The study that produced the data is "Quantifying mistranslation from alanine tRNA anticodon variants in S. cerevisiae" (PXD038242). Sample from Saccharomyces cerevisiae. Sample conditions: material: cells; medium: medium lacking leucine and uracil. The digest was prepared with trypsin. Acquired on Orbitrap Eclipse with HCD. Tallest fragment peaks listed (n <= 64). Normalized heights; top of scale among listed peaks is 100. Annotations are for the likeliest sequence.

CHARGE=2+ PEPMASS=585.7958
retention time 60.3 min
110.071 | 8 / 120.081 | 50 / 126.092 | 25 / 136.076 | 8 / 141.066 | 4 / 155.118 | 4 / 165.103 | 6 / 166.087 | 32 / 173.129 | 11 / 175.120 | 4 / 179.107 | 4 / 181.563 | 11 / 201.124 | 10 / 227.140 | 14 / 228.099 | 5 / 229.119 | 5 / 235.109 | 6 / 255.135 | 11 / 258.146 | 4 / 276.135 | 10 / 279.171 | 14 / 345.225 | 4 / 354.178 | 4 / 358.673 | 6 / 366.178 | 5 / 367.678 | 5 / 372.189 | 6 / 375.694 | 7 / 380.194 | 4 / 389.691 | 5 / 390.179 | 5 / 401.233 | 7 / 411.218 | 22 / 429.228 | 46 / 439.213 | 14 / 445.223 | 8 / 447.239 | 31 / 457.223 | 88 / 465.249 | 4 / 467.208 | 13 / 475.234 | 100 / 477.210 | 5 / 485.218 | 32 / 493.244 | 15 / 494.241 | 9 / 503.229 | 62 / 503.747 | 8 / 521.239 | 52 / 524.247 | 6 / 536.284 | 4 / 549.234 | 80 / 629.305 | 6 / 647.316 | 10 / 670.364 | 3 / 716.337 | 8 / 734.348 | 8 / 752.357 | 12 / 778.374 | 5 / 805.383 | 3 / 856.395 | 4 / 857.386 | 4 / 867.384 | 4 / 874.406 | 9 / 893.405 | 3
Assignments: 166.09: y1 +F, 279.17: y2 +L, 276.14: b2 +FQ, 390.18: b3 +N, 477.21: b4 +S, 647.32: b5 +K[Acetyl], 734.35: b6 +S, 367.68: b6++, 805.38: b7 +A, 503.75: y9-NH3++, 629.31: b5-H2O, 716.34: b6-H2O, 358.67: b6-H2O++, 874.41: b8-H2O, 120.08: imm(F), 126.09: imm(K(ac)-NH3)
Sequence: FQNSK[Acetyl]SASLF
Est. probability: 99%
Modifications: acetylation on K5
Molecular formula: C53H79N13O17
Bond coverage: 8 of 9
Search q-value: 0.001
Stretches of unproven order: F1-Q2